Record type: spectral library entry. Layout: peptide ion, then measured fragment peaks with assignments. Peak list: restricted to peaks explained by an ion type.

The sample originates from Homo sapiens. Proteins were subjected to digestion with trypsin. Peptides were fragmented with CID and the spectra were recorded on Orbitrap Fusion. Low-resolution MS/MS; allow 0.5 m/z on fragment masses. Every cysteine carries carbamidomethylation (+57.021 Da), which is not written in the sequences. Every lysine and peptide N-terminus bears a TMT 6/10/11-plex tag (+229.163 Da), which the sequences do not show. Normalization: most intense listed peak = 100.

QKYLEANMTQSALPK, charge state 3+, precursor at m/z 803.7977
(376.3,17%) y1
(473.4,90%) y2
(474.3,25%) y2 13C
(561.0,17%) b5 2+
(586.4,18%) y3
(653.8,31%) b7 2+
(657.4,22%) y4
(744.4,24%) y5
(760.4,18%) b9-H2O 2+
(769.4,34%) b9 2+
(833.7,40%) b10 2+
(872.4,10%) y6
(877.4,28%) b11 2+
(903.7,75%) b12-H2O 2+
(912.7,71%) b12 2+
(960.3,13%) b13-H2O 2+
(969.4,100%) b13 2+
Estimated confidence: 99%

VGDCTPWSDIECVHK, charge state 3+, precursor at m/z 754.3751
(376.2,92%) y1
(377.3,25%) y1 13C
(501.3,32%) b3
(513.4,100%) y2
(514.4,42%) y2 13C
(612.4,25%) y3
(681.2,20%) b10 2+
(736.5,24%) b11-H2O 2+
(762.2,45%) b5
(772.3,31%) y4
(881.1,34%) y12 2+
(901.2,26%) y5
(967.3,27%) y14 2+
Estimated confidence: 99%